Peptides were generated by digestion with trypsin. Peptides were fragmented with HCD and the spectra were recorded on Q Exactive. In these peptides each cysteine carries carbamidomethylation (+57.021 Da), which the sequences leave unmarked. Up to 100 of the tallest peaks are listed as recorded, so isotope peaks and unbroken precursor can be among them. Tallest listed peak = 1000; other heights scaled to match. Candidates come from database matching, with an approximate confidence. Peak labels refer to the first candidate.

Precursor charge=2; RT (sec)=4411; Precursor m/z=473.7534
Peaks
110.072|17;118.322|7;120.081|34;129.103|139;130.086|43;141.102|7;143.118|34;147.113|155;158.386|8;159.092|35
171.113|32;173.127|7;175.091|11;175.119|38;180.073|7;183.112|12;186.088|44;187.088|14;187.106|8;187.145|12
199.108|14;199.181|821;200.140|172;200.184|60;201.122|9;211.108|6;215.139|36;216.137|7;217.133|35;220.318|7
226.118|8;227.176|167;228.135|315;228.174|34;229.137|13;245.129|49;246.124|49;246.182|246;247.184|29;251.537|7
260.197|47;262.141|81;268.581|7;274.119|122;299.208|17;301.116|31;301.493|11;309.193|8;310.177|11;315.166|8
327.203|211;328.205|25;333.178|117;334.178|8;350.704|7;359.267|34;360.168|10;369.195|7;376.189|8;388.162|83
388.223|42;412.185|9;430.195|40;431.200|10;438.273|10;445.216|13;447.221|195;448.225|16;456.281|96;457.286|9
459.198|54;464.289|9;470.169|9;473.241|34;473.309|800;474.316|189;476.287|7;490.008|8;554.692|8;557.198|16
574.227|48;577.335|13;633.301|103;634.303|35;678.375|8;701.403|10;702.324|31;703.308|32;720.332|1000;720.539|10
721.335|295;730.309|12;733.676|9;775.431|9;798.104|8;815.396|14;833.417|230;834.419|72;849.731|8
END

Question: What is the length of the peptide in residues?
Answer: It contains 8 residues.

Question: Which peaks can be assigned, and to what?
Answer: 147.113 (y1 +K) | 262.141 (y2 +D) | 333.178 (y3 +A) | 447.221 (y4 +N) | 633.301 (y5 +W) | 720.332 (y6 +S) | 833.417 (y7 +I) | 227.176 (b2 +II) | 129.103 (y1-H2O) | 130.086 (y1-NH3) | 315.166 (y3-H2O) | 430.195 (y4-NH3) | 702.324 (y6-H2O) | 703.308 (y6-NH3) | 199.181 (a2) | 173.127 (internal-IS-CO) | 183.112 (internal-IS-H2O) | 186.088 (internal-NA) | 201.122 (internal-IS) | 246.124 (internal-SW-CO) | 274.119 (internal-SW) | 301.116 (internal-NAD) | 388.162 (internal-SWN) | 459.198 (internal-SWNA) | 159.092 (imm W) | 200.184 (a2 iso1) | 334.178 (y3 iso1) | 431.200 (y4-NH3 iso1) | 448.225 (y4 iso1) | 634.303 (y5 iso1) | 721.335 (y6 iso1) | 834.419 (y7 iso1)

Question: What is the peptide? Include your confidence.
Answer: IISWNADK (confident, 99%)

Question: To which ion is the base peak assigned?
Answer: The signal at m/z 720.332 is annotated y6: the last 6 residues (SWNADK), charge 1+.

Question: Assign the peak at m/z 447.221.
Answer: That's y4 at m/z 447.221, in other words the last 4 residues (NADK), charge 1+.

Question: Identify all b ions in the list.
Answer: b2.